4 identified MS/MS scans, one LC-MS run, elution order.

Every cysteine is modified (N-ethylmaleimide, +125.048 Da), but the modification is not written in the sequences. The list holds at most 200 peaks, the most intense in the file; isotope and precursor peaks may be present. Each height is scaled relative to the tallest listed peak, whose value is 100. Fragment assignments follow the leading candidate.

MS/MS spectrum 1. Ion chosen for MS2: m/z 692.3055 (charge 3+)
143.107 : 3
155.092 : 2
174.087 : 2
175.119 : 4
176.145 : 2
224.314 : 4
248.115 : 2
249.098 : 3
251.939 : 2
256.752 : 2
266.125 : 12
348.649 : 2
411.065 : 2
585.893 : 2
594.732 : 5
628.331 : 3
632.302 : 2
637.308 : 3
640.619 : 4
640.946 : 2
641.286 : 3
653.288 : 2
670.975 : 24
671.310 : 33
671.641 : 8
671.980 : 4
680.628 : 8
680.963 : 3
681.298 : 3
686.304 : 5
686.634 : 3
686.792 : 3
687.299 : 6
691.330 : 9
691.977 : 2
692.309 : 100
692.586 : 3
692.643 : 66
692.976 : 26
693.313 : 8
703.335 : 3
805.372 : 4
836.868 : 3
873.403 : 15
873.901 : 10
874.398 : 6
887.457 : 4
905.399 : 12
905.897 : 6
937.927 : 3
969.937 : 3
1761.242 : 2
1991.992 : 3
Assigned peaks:
| m/z | ion |
|---|---|
| 175.119 | y1 |
| 632.302 | y5 |
| 703.335 | y6 |
| 887.457 | y8 |
| 637.308 | y11++ |
| 836.868 | y14++ |
| 905.399 | y15++ |
| 266.125 | b2 |
| 594.732 | b9++ |
| 686.792 | b11++ |
| 873.403 | y15-CH4SO++ |
| 248.115 | b2-H2O |
| 249.098 | b2-NH3 |
| 670.975 | prec-CH4SO+++ |
| 686.304 | prec-H2O+++ |
| 692.309 | prec+++ |
| 671.310 | prec-CH4SO+++ isotope |
| 671.641 | prec-CH4SO+++ 2nd isotope |
| 671.980 | prec-CH4SO+++ 3rd isotope |
| 686.634 | prec-H2O+++ isotope |
| 692.643 | prec+++ isotope |
| 692.976 | prec+++ 2nd isotope |
| 693.313 | prec+++ 3rd isotope |
| 873.901 | y15-CH4SO++ isotope |
| 874.398 | y15-CH4SO++ 2nd isotope |
| 905.897 | y15++ isotope |
Peptide: HQHM[+15.9949]HDRDDLAAEQAER
Confidence in the match: probable
Calculated monoisotopic mass: 2073.9035 Da | Bond coverage: 7 of 16 | Observed mass: 2073.895 Da

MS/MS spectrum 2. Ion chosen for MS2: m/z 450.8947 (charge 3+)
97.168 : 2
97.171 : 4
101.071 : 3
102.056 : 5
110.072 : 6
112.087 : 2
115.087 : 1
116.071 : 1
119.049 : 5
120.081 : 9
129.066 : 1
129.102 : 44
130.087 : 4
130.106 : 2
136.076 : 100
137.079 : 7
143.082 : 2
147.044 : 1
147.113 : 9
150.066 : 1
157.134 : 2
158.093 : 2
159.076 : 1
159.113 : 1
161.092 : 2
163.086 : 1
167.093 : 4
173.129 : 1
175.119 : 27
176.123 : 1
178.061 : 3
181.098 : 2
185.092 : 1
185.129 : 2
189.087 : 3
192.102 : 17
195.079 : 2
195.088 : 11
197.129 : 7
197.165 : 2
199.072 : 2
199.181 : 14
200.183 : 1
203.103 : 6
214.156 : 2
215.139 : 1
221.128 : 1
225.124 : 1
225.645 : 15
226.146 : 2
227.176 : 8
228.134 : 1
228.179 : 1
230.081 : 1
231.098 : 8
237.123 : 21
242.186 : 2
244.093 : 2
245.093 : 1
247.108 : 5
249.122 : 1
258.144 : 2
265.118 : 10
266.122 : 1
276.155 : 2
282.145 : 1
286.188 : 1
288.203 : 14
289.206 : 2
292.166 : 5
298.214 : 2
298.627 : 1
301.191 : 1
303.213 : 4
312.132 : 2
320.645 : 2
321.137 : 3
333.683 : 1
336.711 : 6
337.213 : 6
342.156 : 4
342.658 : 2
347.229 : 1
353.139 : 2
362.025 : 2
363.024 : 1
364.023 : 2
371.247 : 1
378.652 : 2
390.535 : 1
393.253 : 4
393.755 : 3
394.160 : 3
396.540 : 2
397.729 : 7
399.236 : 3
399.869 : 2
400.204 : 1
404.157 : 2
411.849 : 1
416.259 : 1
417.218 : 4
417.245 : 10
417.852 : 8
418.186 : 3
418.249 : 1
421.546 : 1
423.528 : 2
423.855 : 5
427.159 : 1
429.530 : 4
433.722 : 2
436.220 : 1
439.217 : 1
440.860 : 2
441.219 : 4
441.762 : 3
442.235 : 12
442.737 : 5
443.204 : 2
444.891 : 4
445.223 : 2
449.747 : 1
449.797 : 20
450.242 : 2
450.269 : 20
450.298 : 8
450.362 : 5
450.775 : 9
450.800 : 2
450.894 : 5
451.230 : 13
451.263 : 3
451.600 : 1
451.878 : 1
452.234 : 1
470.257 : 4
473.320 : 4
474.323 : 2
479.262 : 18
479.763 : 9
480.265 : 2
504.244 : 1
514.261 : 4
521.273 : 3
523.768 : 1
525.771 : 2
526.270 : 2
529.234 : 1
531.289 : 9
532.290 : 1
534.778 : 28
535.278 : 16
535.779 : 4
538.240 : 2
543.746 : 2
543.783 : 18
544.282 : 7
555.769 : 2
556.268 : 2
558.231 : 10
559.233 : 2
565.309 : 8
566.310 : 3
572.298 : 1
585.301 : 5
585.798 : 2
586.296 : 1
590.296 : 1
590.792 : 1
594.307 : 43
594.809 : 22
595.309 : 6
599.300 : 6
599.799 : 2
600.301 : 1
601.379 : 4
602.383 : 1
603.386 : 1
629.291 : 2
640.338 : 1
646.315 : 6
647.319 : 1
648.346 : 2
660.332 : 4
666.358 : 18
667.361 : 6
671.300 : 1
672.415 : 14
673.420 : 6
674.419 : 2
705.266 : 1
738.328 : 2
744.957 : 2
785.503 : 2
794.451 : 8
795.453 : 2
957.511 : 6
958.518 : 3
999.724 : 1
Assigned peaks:
| m/z | ion |
|---|---|
| 175.119 | y1 |
| 303.213 | y2 |
| 225.645 | y3++ |
| 565.309 | y4 |
| 666.358 | y5 |
| 333.683 | y5++ |
| 794.451 | y6 |
| 397.729 | y6++ |
| 957.511 | y7 |
| 479.262 | y7++ |
| 543.783 | y8++ |
| 594.307 | y9++ |
| 396.540 | y9+++ |
| 265.118 | b2 |
| 394.160 | b3 |
| 158.093 | y1-NH3 |
| 286.188 | y2-NH3 |
| 648.346 | y5-H2O |
| 470.257 | y7-H2O++ |
| 534.778 | y8-H2O++ |
| 585.301 | y9-H2O++ |
| 247.108 | b2-H2O |
| 237.123 | a2 |
| 444.891 | prec-H2O+++ |
| 450.894 | prec+++ |
| 203.103 | internal TE-CO |
| 231.098 | internal TE |
| 292.166 | internal YK |
| 102.056 | Imm-E |
| 112.087 | Imm-R-NH3 |
| 120.081 | Imm-F |
| 136.076 | Imm-Y |
| 137.079 | Imm-Y isotope |
| 176.123 | y1 isotope |
| 226.146 | y3++ isotope |
| 266.122 | b2 isotope |
| 445.223 | prec-H2O+++ isotope |
| 479.763 | y7++ isotope |
| 480.265 | y7++ 2nd isotope |
| 535.278 | y8-H2O++ isotope |
| 535.779 | y8-H2O++ 2nd isotope |
| 544.282 | y8++ isotope |
| 566.310 | y4 isotope |
| 585.798 | y9-H2O++ isotope |
| 586.296 | y9-H2O++ 2nd isotope |
| 594.809 | y9++ isotope |
| 595.309 | y9++ 2nd isotope |
| 667.361 | y5 isotope |
| 795.453 | y6 isotope |
| 958.518 | y7 isotope |
Peptide: YTEYKTDFKR
Confidence in the match: confident
Calculated monoisotopic mass: 1349.6616 Da | Bond coverage: 9 of 9 | Observed mass: 1349.662 Da
Another precursor seems to contribute: GHFTDM[+15.9949]DNEIR, 3+, precursor 450.86. Ions: b2 195.088, y2 288.203, b3 342.156, y3 417.245, b4 443.204, y4 531.289, b5 558.231, y5 646.315, b6 705.266

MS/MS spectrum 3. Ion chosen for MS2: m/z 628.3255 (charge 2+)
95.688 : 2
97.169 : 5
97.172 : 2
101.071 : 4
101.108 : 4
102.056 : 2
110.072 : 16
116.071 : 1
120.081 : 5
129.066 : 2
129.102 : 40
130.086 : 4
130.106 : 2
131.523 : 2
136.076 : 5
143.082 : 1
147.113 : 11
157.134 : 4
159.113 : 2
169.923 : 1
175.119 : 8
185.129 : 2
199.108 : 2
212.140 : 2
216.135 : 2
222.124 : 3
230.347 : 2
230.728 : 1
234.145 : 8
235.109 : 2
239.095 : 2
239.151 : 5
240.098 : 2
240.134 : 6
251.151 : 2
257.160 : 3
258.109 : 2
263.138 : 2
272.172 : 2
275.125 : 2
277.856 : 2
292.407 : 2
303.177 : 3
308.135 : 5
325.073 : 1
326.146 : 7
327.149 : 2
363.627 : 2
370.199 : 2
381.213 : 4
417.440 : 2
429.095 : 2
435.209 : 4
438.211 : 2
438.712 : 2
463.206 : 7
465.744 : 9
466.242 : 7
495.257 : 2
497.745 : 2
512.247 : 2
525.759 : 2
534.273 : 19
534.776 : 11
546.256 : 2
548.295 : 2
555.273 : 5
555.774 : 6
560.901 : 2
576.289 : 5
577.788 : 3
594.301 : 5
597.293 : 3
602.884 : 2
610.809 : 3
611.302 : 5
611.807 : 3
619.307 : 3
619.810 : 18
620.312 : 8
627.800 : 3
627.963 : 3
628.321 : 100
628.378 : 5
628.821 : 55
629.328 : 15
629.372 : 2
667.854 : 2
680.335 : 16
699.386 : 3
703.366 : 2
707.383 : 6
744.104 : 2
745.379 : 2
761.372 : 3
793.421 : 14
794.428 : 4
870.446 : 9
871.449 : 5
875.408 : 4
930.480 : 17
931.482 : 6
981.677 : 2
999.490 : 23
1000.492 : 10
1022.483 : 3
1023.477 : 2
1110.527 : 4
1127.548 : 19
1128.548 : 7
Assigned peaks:
| m/z | ion |
|---|---|
| 175.119 | y1 |
| 303.177 | y2 |
| 594.301 | y4 |
| 707.383 | y5 |
| 870.446 | y6 |
| 999.490 | y7 |
| 1127.548 | y8 |
| 257.160 | b2 |
| 576.289 | y4-H2O |
| 1110.527 | y8-NH3 |
| 555.273 | y8-H2O++ |
| 239.151 | b2-H2O |
| 240.134 | b2-NH3 |
| 101.108 | a1 |
| 619.810 | prec-NH3++ |
| 628.321 | prec++ |
| 101.071 | Imm-Q |
| 102.056 | Imm-E |
| 136.076 | Imm-Y |
| 555.774 | y8-H2O++ isotope |
| 620.312 | prec-NH3++ isotope |
| 628.821 | prec++ isotope |
| 629.328 | prec++ 2nd isotope |
| 871.449 | y6 isotope |
| 1000.492 | y7 isotope |
| 1128.548 | y8 isotope |
Peptide: KQEYLQYQR
Confidence in the match: confident
Calculated monoisotopic mass: 1254.6357 Da | Bond coverage: 7 of 8 | Observed mass: 1254.636 Da

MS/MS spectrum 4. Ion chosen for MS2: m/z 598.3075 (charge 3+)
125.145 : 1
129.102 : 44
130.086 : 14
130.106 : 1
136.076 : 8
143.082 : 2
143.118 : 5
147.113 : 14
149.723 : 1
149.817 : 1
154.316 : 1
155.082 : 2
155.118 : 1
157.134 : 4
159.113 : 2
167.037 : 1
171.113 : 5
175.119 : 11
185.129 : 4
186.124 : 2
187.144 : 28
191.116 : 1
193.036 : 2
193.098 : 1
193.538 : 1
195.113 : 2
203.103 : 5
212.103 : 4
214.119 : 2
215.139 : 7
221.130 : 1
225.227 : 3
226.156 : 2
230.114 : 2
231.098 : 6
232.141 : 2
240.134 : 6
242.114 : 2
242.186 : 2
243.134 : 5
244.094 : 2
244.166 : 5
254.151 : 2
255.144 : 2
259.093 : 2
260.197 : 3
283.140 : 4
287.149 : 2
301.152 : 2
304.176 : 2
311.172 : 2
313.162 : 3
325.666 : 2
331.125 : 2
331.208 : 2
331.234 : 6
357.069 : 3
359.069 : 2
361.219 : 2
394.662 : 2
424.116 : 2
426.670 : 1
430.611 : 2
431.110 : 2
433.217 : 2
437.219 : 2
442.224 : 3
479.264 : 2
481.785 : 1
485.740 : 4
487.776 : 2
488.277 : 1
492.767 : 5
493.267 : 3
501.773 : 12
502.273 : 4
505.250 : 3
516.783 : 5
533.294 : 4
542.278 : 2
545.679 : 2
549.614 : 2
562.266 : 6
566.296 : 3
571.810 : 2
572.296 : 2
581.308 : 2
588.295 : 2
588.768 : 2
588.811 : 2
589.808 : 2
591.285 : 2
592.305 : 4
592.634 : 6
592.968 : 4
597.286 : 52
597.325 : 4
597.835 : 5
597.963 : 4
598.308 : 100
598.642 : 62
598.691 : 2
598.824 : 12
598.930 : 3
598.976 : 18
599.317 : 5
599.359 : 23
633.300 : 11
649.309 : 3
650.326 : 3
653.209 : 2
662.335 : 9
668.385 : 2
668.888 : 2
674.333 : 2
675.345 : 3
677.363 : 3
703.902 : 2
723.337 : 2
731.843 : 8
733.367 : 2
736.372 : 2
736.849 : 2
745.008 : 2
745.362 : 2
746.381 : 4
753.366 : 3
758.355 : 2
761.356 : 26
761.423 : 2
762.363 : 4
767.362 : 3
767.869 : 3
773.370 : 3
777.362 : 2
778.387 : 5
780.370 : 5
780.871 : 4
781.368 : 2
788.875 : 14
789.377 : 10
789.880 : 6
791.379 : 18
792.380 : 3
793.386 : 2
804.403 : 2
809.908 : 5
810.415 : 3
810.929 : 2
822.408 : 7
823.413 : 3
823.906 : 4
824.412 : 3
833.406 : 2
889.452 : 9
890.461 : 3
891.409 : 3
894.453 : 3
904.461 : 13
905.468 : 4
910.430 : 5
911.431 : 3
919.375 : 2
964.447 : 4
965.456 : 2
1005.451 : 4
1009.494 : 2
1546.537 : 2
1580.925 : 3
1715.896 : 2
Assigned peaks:
| m/z | ion |
|---|---|
| 147.113 | y1 |
| 260.197 | y2 |
| 331.234 | y3 |
| 533.294 | y5 |
| 662.335 | y6 |
| 791.379 | y7 |
| 904.461 | y8 |
| 516.783 | y9++ |
| 304.176 | b2 |
| 433.217 | b3 |
| 562.266 | b4 |
| 633.300 | b5 |
| 761.356 | b6 |
| 889.452 | b7 |
| 501.773 | b8++ |
| 566.296 | b9++ |
| 674.333 | b11++ |
| 731.843 | b12++ |
| 767.362 | b13++ |
| 823.906 | b14++ |
| 129.102 | y1-H2O |
| 130.086 | y1-NH3 |
| 242.186 | y2-H2O |
| 773.370 | y7-H2O |
| 571.810 | y10-H2O++ |
| 572.296 | y10-NH3++ |
| 736.372 | y13-H2O++ |
| 287.149 | b2-NH3 |
| 492.767 | b8-H2O++ |
| 723.337 | b12-NH3++ |
| 758.355 | b13-H2O++ |
| 733.367 | a6 |
| 592.305 | prec-H2O+++ |
| 592.634 | prec-NH3+++ |
| 598.308 | prec+++ |
| 130.106 | y1-H2O isotope |
| 493.267 | b8-H2O++ isotope |
| 502.273 | b8++ isotope |
| 592.968 | prec-NH3+++ isotope |
| 598.642 | prec+++ isotope |
| 762.363 | b6 isotope |
| 767.869 | b13++ isotope |
| 792.380 | y7 isotope |
| 793.386 | y7 2nd isotope |
| 824.412 | b14++ isotope |
| 890.461 | b7 isotope |
| 905.468 | y8 isotope |
Peptide: FREEAQKLEESDALK
Confidence in the match: confident
Calculated monoisotopic mass: 1791.9003 Da | Bond coverage: 13 of 14 | Observed mass: 1791.901 Da

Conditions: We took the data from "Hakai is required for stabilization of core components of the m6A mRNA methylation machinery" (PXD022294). Organism(s): Drosophila melanogaster. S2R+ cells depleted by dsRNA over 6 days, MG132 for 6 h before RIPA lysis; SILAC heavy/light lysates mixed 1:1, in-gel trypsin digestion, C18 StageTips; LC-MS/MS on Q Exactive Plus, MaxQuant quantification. The sample: strain: S2R+; material: cells; genotype: control knockdown (lacZ dsRNA). The digestion used trypsin. The mass spectrometer used was Q Exactive Plus, with HCD as the fragmentation method.